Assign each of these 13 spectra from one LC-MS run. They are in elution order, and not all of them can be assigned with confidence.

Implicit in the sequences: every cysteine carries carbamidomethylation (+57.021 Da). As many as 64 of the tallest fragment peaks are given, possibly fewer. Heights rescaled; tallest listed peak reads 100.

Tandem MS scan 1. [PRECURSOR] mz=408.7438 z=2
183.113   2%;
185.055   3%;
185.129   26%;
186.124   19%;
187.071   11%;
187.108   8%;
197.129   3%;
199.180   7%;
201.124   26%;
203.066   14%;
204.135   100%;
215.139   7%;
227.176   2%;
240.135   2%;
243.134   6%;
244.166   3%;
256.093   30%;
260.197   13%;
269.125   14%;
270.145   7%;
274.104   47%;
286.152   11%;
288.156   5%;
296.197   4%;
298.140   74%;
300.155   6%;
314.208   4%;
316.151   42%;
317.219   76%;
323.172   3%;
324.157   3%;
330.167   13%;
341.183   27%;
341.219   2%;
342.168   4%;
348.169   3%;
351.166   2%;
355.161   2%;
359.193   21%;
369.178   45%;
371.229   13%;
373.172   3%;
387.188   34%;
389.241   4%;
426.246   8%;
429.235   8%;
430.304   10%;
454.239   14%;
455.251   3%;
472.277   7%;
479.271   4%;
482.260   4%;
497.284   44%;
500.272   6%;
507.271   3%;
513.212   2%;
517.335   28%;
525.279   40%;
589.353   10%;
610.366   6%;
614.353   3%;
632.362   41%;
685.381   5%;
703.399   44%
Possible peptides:
#1 LADSLIGK [99%]
Neutral mass: 815.473 Da
Assignments:
183.113   2% [int SL-H2O];
185.055   3% [int DS-H2O];
185.129   26% [b2];
186.124   19% [y2-H2O];
187.071   11% [int AD];
187.108   8% [y2-NH3];
197.129   3% [?];
199.180   7% [int LI-CO];
201.124   26% [int SL];
203.066   14% [int DS];
204.135   100% [y2];
215.139   7% [?];
227.176   2% [int LI];
240.135   2% [?];
243.134   6% [?];
244.166   3% [?];
256.093   30% [int ADS-H2O];
260.197   13% [?];
269.125   14% [?];
270.145   7% [?];
274.104   47% [int ADS];
286.152   11% [?];
288.156   5% [?];
296.197   4% [int SLI-H2O];
298.140   74% [int DSL-H2O];
300.155   6% [b3];
314.208   4% [int SLI];
316.151   42% [int DSL];
317.219   76% [y3];
323.172   3% [?];
324.157   3% [?];
330.167   13% [?];
341.183   27% [?];
341.219   2% [?];
342.168   4% [?];
348.169   3% [?];
351.166   2% [?];
355.161   2% [?];
359.193   21% [a4];
369.178   45% [b4-H2O];
371.229   13% [int SLIG];
373.172   3% [?];
387.188   34% [b4];
389.241   4% [?];
426.246   8% [?];
429.235   8% [int DSLI];
430.304   10% [y4];
454.239   14% [?];
455.251   3% [?];
472.277   7% [a5];
479.271   4% [?];
482.260   4% [b5-H2O];
497.284   44% [?];
500.272   6% [b5];
507.271   3% [?];
513.212   2% [?];
517.335   28% [y5];
525.279   40% [?];
589.353   10% [?];
610.366   6% [?];
614.353   3% [y6-H2O];
632.362   41% [y6];
685.381   5% [?];
703.399   44% [y7]
Apparently also in the isolation window: ERPAAISIEIK (3+, m/z 409.57): y2 260.197, b2 286.152, y3 389.241, b4 454.239, b5 525.279, y5 589.353

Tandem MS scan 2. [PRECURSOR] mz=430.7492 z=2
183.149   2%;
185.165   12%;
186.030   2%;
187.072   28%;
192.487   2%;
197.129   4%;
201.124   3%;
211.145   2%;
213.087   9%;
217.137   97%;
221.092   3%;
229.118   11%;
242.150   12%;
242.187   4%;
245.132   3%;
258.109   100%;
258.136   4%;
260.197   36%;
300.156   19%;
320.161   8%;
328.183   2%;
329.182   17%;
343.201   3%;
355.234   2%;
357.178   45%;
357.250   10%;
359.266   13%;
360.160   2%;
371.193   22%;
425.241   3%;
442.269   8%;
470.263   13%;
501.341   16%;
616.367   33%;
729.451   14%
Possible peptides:
#1 MLDAAVIK [99%]
Neutral mass: 859.484 Da
Assignments:
183.149   2% [?];
185.165   12% [?];
186.030   2% [?];
187.072   28% [?];
192.487   2% [?];
197.129   4% [?];
201.124   3% [?];
211.145   2% [?];
213.087   9% [?];
217.137   97% [a2];
221.092   3% [?];
229.118   11% [?];
242.150   12% [int AAV];
242.187   4% [y2-H2O];
245.132   3% [b2];
258.109   100% [int DAA];
258.136   4% [?];
260.197   36% [y2];
300.156   19% [int LDA];
320.161   8% [?];
328.183   2% [?];
329.182   17% [?];
343.201   3% [?];
355.234   2% [int AAVI];
357.178   45% [int DAAV];
357.250   10% [?];
359.266   13% [y3];
360.160   2% [b3];
371.193   22% [int LDAA];
425.241   3% [?];
442.269   8% [?];
470.263   13% [?];
501.341   16% [y5];
616.367   33% [y6];
729.451   14% [y7]

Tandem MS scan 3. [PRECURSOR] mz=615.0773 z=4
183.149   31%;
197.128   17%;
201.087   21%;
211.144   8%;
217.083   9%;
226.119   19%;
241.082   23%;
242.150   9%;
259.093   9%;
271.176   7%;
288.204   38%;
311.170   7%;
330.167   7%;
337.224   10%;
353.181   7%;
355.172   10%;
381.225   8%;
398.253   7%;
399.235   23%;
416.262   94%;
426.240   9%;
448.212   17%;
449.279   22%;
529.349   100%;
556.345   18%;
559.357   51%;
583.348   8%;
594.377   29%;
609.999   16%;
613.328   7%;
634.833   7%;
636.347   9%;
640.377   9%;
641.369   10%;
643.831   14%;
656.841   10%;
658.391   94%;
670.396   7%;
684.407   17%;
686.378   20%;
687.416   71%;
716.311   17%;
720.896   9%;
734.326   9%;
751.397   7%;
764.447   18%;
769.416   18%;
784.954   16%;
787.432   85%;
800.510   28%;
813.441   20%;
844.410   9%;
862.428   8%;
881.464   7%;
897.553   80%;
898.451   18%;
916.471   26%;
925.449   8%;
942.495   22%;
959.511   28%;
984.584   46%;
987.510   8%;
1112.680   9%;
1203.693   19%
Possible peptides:
#1 KVNTLQEEKSELAAEEEIQLR [99%]
Neutral mass: 2456.280 Da
Assignments:
183.149   31% [?];
197.128   17% [?];
201.087   21% [int AE];
211.144   8% [b2-NH3];
217.083   9% [int SE];
226.119   19% [?];
241.082   23% [int EE-H2O];
242.150   9% [int LQ];
259.093   9% [int EE];
271.176   7% [y2-NH3];
288.204   38% [y2];
311.170   7% [?];
330.167   7% [int SEL];
337.224   10% [?];
353.181   7% [?];
355.172   10% [?];
381.225   8% [?];
398.253   7% [y3-H2O];
399.235   23% [y3-NH3];
416.262   94% [y3];
426.240   9% [b4-NH3];
448.212   17% [?];
449.279   22% [?];
529.349   100% [y4];
556.345   18% [b5];
559.357   51% [?];
583.348   8% [?];
594.377   29% [?];
609.999   16% [?];
613.328   7% [?];
634.833   7% [b11-H2O 2+];
636.347   9% [?];
640.377   9% [y5-H2O];
641.369   10% [y5-NH3];
643.831   14% [b11 2+];
656.841   10% [?];
658.391   94% [y5];
670.396   7% [?];
684.407   17% [b6];
686.378   20% [?];
687.416   71% [?];
716.311   17% [?];
720.896   9% [?];
734.326   9% [?];
751.397   7% [?];
764.447   18% [?];
769.416   18% [y6-H2O];
784.954   16% [?];
787.432   85% [y6];
800.510   28% [?];
813.441   20% [b7];
844.410   9% [?];
862.428   8% [?];
881.464   7% [?];
897.553   80% [?];
898.451   18% [y7-H2O];
916.471   26% [y7];
925.449   8% [b8-NH3];
942.495   22% [b8];
959.511   28% [?];
984.584   46% [?];
987.510   8% [y8];
1112.680   9% [?];
1203.693   19% [?]

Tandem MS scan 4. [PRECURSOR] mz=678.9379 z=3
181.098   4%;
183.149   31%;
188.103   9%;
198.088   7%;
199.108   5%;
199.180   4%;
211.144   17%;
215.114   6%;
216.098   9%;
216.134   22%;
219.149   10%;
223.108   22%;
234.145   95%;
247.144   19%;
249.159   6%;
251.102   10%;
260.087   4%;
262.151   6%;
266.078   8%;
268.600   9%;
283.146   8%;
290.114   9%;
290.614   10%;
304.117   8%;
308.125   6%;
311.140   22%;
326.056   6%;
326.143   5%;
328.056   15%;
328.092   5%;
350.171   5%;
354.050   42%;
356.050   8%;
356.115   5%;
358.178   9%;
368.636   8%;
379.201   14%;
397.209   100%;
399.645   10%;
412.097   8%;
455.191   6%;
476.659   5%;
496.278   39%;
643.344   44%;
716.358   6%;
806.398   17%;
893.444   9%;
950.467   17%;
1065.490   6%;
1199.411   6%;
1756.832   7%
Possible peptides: no peptide assigned
Neutral mass: 2033.792 Da

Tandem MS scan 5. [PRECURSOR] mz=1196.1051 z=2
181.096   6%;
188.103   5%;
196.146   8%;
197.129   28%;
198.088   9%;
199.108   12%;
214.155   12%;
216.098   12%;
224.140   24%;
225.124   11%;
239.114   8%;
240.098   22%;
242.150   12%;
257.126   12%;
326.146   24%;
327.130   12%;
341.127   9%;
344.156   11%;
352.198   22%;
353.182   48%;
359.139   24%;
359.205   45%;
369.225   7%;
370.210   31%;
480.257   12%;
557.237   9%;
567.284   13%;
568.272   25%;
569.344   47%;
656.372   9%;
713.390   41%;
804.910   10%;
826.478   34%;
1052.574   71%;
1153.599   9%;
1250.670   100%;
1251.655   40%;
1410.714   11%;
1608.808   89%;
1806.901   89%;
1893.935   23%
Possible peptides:
#1 QLQQSPTPTCPTPELGSPLPSR [99%]
Neutral mass: 2390.196 Da
Assignments:
181.096   6% [int PT-H2O];
188.103   5% [int QS-CO];
196.146   8% [?];
197.129   28% [?];
198.088   9% [int QS-H2O];
199.108   12% [int PT];
214.155   12% [a2];
216.098   12% [int QS];
224.140   24% [b2-H2O];
225.124   11% [b2-NH3];
239.114   8% [?];
240.098   22% [?];
242.150   12% [b2];
257.126   12% [int QQ];
326.146   24% [int QQS-H2O];
327.130   12% [?];
341.127   9% [int PTC-H2O];
344.156   11% [int QQS];
352.198   22% [b3-H2O];
353.182   48% [b3-NH3];
359.139   24% [int PTC];
359.205   45% [y3];
369.225   7% [?];
370.210   31% [b3];
480.257   12% [b4-H2O];
557.237   9% [int PTPTC];
567.284   13% [b5-H2O];
568.272   25% [b5-NH3];
569.344   47% [y5];
656.372   9% [y6];
713.390   41% [y7];
804.910   10% [y15 2+];
826.478   34% [y8];
1052.574   71% [y10];
1153.599   9% [?];
1250.670   100% [y12];
1251.655   40% [?];
1410.714   11% [y13];
1608.808   89% [y15];
1806.901   89% [y17];
1893.935   23% [y18]

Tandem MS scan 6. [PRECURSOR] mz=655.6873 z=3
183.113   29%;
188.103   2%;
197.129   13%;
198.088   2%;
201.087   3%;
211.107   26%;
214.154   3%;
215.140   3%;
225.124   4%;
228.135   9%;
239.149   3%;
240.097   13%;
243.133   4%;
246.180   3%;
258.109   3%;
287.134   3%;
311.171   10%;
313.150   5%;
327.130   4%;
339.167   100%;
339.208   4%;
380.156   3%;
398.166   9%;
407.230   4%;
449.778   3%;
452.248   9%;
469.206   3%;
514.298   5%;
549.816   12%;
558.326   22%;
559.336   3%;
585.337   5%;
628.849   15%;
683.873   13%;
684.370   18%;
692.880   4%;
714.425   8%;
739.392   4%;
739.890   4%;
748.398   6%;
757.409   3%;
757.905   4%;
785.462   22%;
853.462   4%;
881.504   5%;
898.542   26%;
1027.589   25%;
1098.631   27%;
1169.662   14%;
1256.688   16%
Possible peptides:
#1 ELTHLCLAKNPIGNTGVK [90%]
Neutral mass: 1964.040 Da
Assignments:
183.113   29% [?];
188.103   2% [?];
197.129   13% [?];
198.088   2% [?];
201.087   3% [?];
211.107   26% [?];
214.154   3% [?];
215.140   3% [a2];
225.124   4% [b2-H2O];
228.135   9% [?];
239.149   3% [?];
240.097   13% [?];
243.133   4% [b2];
246.180   3% [y2];
258.109   3% [?];
287.134   3% [?];
311.171   10% [?];
313.150   5% [?];
327.130   4% [?];
339.167   100% [?];
339.208   4% [?];
380.156   3% [?];
398.166   9% [?];
407.230   4% [?];
449.778   3% [?];
452.248   9% [?];
469.206   3% [?];
514.298   5% [y10 2+];
549.816   12% [y11 2+];
558.326   22% [?];
559.336   3% [?];
585.337   5% [?];
628.849   15% [?];
683.873   13% [?];
684.370   18% [?];
692.880   4% [?];
714.425   8% [?];
739.392   4% [?];
739.890   4% [?];
748.398   6% [?];
757.409   3% [?];
757.905   4% [?];
785.462   22% [?];
853.462   4% [y16-NH3 2+];
881.504   5% [?];
898.542   26% [?];
1027.589   25% [y10];
1098.631   27% [y11];
1169.662   14% [?];
1256.688   16% [?]

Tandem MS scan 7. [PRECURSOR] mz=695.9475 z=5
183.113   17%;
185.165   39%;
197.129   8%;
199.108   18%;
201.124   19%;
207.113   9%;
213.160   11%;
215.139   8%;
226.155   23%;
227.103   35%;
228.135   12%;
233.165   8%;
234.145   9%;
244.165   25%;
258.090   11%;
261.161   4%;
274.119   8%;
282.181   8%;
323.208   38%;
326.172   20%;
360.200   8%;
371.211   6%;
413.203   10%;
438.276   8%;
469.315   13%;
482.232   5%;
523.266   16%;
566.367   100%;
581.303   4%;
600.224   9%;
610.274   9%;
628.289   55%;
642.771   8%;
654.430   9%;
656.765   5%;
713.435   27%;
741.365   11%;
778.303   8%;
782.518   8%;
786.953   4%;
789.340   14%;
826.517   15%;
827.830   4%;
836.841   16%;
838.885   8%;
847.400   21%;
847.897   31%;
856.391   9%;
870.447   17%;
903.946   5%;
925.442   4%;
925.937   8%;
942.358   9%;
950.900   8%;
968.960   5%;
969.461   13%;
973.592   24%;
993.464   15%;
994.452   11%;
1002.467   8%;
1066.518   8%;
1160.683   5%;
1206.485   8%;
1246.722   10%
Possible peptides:
#1 VTVQELDGSFNHTLQIEENSLKHDIPCHSK [90%]
Neutral mass: 3474.701 Da
Assignments:
183.113   17% [b2-H2O];
185.165   39% [?];
197.129   8% [?];
199.108   18% [?];
201.124   19% [b2];
207.113   9% [?];
213.160   11% [?];
215.139   8% [?];
226.155   23% [?];
227.103   35% [?];
228.135   12% [?];
233.165   8% [?];
234.145   9% [y2];
244.165   25% [?];
258.090   11% [?];
261.161   4% [?];
274.119   8% [?];
282.181   8% [b3-H2O];
323.208   38% [?];
326.172   20% [int DIP];
360.200   8% [?];
371.211   6% [y3];
413.203   10% [?];
438.276   8% [?];
469.315   13% [?];
482.232   5% [?];
523.266   16% [?];
566.367   100% [?];
581.303   4% [?];
600.224   9% [?];
610.274   9% [y5-H2O];
628.289   55% [y5];
642.771   8% [?];
654.430   9% [?];
656.765   5% [?];
713.435   27% [?];
741.365   11% [y6];
778.303   8% [?];
782.518   8% [?];
786.953   4% [?];
789.340   14% [?];
826.517   15% [?];
827.830   4% [?];
836.841   16% [?];
838.885   8% [y14-NH3 2+];
847.400   21% [y14 2+];
847.897   31% [y14 2+ isotope];
856.391   9% [y7];
870.447   17% [?];
903.946   5% [y15 2+];
925.442   4% [?];
925.937   8% [?];
942.358   9% [?];
950.900   8% [?];
968.960   5% [?];
969.461   13% [?];
973.592   24% [?];
993.464   15% [y8];
994.452   11% [?];
1002.467   8% [?];
1066.518   8% [y18-NH3 2+];
1160.683   5% [?];
1206.485   8% [?];
1246.722   10% [?]

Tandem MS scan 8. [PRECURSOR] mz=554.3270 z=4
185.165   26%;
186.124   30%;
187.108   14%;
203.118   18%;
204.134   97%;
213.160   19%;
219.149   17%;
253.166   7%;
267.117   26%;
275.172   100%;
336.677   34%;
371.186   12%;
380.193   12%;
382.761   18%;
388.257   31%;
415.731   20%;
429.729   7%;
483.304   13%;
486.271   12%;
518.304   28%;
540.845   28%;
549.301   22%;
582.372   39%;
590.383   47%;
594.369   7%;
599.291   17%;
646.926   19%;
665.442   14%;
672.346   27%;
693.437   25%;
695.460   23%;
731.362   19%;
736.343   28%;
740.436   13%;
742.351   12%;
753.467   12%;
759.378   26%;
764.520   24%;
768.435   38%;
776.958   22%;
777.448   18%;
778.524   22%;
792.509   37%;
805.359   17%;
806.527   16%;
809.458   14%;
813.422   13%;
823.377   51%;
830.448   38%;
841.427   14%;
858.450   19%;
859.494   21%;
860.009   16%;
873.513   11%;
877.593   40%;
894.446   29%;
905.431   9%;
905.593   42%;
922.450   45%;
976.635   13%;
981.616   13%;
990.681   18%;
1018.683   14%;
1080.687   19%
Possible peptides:
#1 M[Oxidation]FLRGDSVIVVLRNPLIAGK [90%]
Neutral mass: 2213.279 Da
Assignments:
185.165   26% [?];
186.124   30% [y2-H2O];
187.108   14% [y2-NH3];
203.118   18% [?];
204.134   97% [y2];
213.160   19% [?];
219.149   17% [?];
253.166   7% [?];
267.117   26% [a2];
275.172   100% [y3];
336.677   34% [?];
371.186   12% [?];
380.193   12% [?];
382.761   18% [?];
388.257   31% [y4];
415.731   20% [?];
429.729   7% [?];
483.304   13% [int VLRN];
486.271   12% [?];
518.304   28% [?];
540.845   28% [y10 2+];
549.301   22% [?];
582.372   39% [?];
590.383   47% [y11 2+];
594.369   7% [?];
599.291   17% [?];
646.926   19% [y12 2+];
665.442   14% [?];
672.346   27% [b6-CH4SO];
693.437   25% [?];
695.460   23% [?];
731.362   19% [?];
736.343   28% [b6];
740.436   13% [?];
742.351   12% [?];
753.467   12% [?];
759.378   26% [b7-CH4SO];
764.520   24% [?];
768.435   38% [?];
776.958   22% [?];
777.448   18% [?];
778.524   22% [?];
792.509   37% [?];
805.359   17% [b7-H2O];
806.527   16% [?];
809.458   14% [?];
813.422   13% [?];
823.377   51% [b7];
830.448   38% [?];
841.427   14% [?];
858.450   19% [b8-CH4SO];
859.494   21% [?];
860.009   16% [?];
873.513   11% [?];
877.593   40% [?];
894.446   29% [a8];
905.431   9% [b8-NH3];
905.593   42% [?];
922.450   45% [b8];
976.635   13% [?];
981.616   13% [y9];
990.681   18% [?];
1018.683   14% [?];
1080.687   19% [y10]

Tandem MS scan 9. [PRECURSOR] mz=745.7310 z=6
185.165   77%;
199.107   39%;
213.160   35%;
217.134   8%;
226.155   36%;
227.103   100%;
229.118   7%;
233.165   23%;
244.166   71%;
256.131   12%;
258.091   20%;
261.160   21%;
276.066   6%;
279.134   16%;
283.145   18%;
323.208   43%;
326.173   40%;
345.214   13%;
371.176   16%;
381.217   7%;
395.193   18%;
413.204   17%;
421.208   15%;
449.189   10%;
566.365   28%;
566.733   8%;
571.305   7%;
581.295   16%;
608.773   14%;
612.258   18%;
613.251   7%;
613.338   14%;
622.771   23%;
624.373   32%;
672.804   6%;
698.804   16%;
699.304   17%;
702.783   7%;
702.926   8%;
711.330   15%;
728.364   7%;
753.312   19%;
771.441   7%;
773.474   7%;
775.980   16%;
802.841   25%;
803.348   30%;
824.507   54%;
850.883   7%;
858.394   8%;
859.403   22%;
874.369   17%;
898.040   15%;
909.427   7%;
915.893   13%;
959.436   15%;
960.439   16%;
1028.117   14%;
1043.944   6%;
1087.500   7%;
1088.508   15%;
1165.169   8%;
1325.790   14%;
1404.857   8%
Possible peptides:
#1 IVPRDCGCKPCICTVPEVSSVFIFPPKPKDVLTITLTPK [90%]
Neutral mass: 4468.342 Da
Assignments:
185.165   77% [a2];
199.107   39% [?];
213.160   35% [b2];
217.134   8% [?];
226.155   36% [y2-H2O];
227.103   100% [?];
229.118   7% [?];
233.165   23% [?];
244.166   71% [y2];
256.131   12% [?];
258.091   20% [?];
261.160   21% [?];
276.066   6% [?];
279.134   16% [?];
283.145   18% [?];
323.208   43% [int PPK];
326.173   40% [int VPE];
345.214   13% [y3];
371.176   16% [int PCI];
381.217   7% [?];
395.193   18% [b10 3+];
413.204   17% [int PEVS];
421.208   15% [int SSVF];
449.189   10% [?];
566.365   28% [?];
566.733   8% [?];
571.305   7% [?];
581.295   16% [?];
608.773   14% [?];
612.258   18% [?];
613.251   7% [?];
613.338   14% [?];
622.771   23% [?];
624.373   32% [?];
672.804   6% [?];
698.804   16% [?];
699.304   17% [?];
702.783   7% [?];
702.926   8% [?];
711.330   15% [?];
728.364   7% [?];
753.312   19% [?];
771.441   7% [?];
773.474   7% [y7];
775.980   16% [y14 2+];
802.841   25% [?];
803.348   30% [?];
824.507   54% [y15 2+];
850.883   7% [?];
858.394   8% [?];
859.403   22% [?];
874.369   17% [?];
898.040   15% [y16 2+];
909.427   7% [?];
915.893   13% [?];
959.436   15% [?];
960.439   16% [?];
1028.117   14% [y18 2+];
1043.944   6% [?];
1087.500   7% [?];
1088.508   15% [?];
1165.169   8% [?];
1325.790   14% [?];
1404.857   8% [?]

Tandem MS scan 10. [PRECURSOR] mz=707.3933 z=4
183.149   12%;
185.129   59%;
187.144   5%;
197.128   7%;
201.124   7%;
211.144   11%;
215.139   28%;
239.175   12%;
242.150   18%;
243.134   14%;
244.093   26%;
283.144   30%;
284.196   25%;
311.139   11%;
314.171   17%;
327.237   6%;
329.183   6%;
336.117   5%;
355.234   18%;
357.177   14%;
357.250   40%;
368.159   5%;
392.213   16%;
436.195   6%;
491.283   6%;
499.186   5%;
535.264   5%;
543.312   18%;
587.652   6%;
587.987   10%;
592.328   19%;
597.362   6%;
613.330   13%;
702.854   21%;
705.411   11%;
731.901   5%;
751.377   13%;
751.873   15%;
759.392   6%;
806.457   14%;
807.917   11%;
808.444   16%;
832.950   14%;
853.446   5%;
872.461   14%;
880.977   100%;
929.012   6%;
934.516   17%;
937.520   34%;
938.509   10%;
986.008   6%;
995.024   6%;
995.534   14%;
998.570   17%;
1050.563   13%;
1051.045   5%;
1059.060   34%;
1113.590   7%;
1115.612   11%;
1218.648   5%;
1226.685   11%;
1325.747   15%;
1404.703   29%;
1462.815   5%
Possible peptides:
#1 IAVALEIGADLPSNHVIDRWLGEPIK [99%]
Neutral mass: 2825.544 Da
Assignments:
183.149   12% [int LP-CO];
185.129   59% [b2];
187.144   5% [?];
197.128   7% [?];
201.124   7% [?];
211.144   11% [int LP];
215.139   28% [int LE-CO];
239.175   12% [?];
242.150   18% [int AVA];
243.134   14% [int LE];
244.093   26% [int GAD];
283.144   30% [?];
284.196   25% [b3];
311.139   11% [?];
314.171   17% [int ALE];
327.237   6% [a4];
329.183   6% [?];
336.117   5% [?];
355.234   18% [b4];
357.177   14% [int IGAD];
357.250   40% [y3];
368.159   5% [?];
392.213   16% [?];
436.195   6% [int PSNH];
491.283   6% [y8-NH3 2+];
499.186   5% [?];
535.264   5% [int PSNHV];
543.312   18% [y5];
587.652   6% [y15 3+];
587.987   10% [y15 3+ isotope];
592.328   19% [?];
597.362   6% [b6];
613.330   13% [?];
702.854   21% [?];
705.411   11% [?];
731.901   5% [y12 2+];
751.377   13% [?];
751.873   15% [?];
759.392   6% [?];
806.457   14% [?];
807.917   11% [?];
808.444   16% [?];
832.950   14% [?];
853.446   5% [?];
872.461   14% [y15-NH3 2+];
880.977   100% [y15 2+];
929.012   6% [y16-NH3 2+];
934.516   17% [?];
937.520   34% [y16 2+];
938.509   10% [?];
986.008   6% [?];
995.024   6% [y17 2+];
995.534   14% [y17 2+ isotope];
998.570   17% [y8];
1050.563   13% [y19-NH3 2+];
1051.045   5% [?];
1059.060   34% [y19 2+];
1113.590   7% [y9];
1115.612   11% [y20 2+];
1218.648   5% [?];
1226.685   11% [y10];
1325.747   15% [y11];
1404.703   29% [?];
1462.815   5% [y12]

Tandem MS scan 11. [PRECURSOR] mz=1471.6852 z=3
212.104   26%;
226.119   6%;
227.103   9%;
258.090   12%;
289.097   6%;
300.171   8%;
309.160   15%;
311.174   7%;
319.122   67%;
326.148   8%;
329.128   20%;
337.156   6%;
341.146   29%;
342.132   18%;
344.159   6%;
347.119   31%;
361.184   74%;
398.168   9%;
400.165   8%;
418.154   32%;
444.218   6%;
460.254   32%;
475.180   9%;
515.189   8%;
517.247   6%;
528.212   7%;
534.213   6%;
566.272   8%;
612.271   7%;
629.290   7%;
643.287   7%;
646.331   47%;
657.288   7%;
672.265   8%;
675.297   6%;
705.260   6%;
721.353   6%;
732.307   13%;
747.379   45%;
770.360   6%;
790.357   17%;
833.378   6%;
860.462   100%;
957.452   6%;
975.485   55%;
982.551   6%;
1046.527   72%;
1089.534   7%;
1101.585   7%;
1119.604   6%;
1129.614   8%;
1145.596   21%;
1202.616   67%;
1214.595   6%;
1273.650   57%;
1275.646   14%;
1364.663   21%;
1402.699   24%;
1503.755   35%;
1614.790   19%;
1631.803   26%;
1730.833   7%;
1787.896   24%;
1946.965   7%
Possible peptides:
#1 CWAGSLWLFKDPCAAPNEGFCSAGVQTEAGVADLTWVGER [90%]
Neutral mass: 4412.034 Da
Assignments:
212.104   26% [int PN];
226.119   6% [?];
227.103   9% [?];
258.090   12% [int PC];
289.097   6% [?];
300.171   8% [int LW];
309.160   15% [?];
311.174   7% [?];
319.122   67% [a2];
326.148   8% [?];
329.128   20% [int PCA];
337.156   6% [?];
341.146   29% [int PNE];
342.132   18% [?];
344.159   6% [y3-NH3];
347.119   31% [b2];
361.184   74% [y3];
398.168   9% [int PNEG];
400.165   8% [int PCAA];
418.154   32% [b3];
444.218   6% [?];
460.254   32% [y4];
475.180   9% [b4];
515.189   8% [?];
517.247   6% [?];
528.212   7% [?];
534.213   6% [?];
566.272   8% [?];
612.271   7% [?];
629.290   7% [?];
643.287   7% [?];
646.331   47% [y5];
657.288   7% [b6-H2O];
672.265   8% [?];
675.297   6% [b6];
705.260   6% [?];
721.353   6% [?];
732.307   13% [?];
747.379   45% [y6];
770.360   6% [?];
790.357   17% [?];
833.378   6% [?];
860.462   100% [y7];
957.452   6% [?];
975.485   55% [y8];
982.551   6% [?];
1046.527   72% [y9];
1089.534   7% [?];
1101.585   7% [?];
1119.604   6% [?];
1129.614   8% [?];
1145.596   21% [y10];
1202.616   67% [y11];
1214.595   6% [?];
1273.650   57% [y12];
1275.646   14% [?];
1364.663   21% [?];
1402.699   24% [y13];
1503.755   35% [y14];
1614.790   19% [y15-NH3];
1631.803   26% [y15];
1730.833   7% [?];
1787.896   24% [y17];
1946.965   7% [?]

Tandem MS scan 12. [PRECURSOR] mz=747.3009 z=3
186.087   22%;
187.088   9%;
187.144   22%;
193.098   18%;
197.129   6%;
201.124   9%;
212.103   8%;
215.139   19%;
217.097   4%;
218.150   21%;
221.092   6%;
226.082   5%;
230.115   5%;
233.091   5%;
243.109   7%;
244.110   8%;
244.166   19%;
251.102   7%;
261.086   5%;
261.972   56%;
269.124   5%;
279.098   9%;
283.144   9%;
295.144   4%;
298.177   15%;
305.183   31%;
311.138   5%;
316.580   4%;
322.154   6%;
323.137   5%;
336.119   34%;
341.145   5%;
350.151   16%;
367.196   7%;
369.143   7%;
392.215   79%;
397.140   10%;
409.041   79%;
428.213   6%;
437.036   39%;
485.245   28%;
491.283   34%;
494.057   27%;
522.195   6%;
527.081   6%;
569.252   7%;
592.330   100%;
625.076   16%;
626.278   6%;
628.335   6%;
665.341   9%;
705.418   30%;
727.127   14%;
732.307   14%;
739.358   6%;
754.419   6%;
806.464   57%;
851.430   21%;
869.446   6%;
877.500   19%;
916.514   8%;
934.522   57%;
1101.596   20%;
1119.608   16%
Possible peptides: no confident match
Neutral mass: 2238.881 Da

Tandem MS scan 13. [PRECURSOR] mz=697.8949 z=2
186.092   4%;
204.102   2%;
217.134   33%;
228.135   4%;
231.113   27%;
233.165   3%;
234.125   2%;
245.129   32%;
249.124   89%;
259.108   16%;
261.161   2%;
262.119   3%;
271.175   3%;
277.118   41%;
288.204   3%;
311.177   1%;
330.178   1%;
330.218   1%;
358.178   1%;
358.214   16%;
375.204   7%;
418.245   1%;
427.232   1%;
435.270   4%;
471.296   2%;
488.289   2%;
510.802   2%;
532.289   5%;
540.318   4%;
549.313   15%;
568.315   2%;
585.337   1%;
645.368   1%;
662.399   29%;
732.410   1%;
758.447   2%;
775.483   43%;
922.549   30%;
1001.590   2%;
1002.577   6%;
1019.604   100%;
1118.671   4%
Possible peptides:
#1 EFVPFLLNFLR [99%]
Neutral mass: 1393.775 Da
Assignments:
186.092   4% [?];
204.102   2% [?];
217.134   33% [int PF-CO];
228.135   4% [int LN];
231.113   27% [?];
233.165   3% [int FL-CO];
234.125   2% [int NF-CO];
245.129   32% [int PF];
249.124   89% [a2];
259.108   16% [b2-H2O];
261.161   2% [int FL];
262.119   3% [int NF];
271.175   3% [y2-NH3];
277.118   41% [b2];
288.204   3% [y2];
311.177   1% [?];
330.178   1% [?];
330.218   1% [?];
358.178   1% [b3-H2O];
358.214   16% [int PFL];
375.204   7% [int LNF];
418.245   1% [y3-NH3];
427.232   1% [?];
435.270   4% [y3];
471.296   2% [int PFLL];
488.289   2% [int FLLN];
510.802   2% [?];
532.289   5% [y4-NH3];
540.318   4% [?];
549.313   15% [y4];
568.315   2% [?];
585.337   1% [int PFLLN];
645.368   1% [y5-NH3];
662.399   29% [y5];
732.410   1% [int PFLLNF];
758.447   2% [y6-NH3];
775.483   43% [y6];
922.549   30% [y7];
1001.590   2% [?];
1002.577   6% [y8-NH3];
1019.604   100% [y8];
1118.671   4% [y9]

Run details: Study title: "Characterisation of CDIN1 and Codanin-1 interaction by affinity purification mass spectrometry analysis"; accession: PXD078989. Material from Homo sapiens was analysed. Experimental condition: strain: HUDEP-2. Protein cleavage by trypsin. Recorded with HCD fragmentation (instrument: Q Exactive).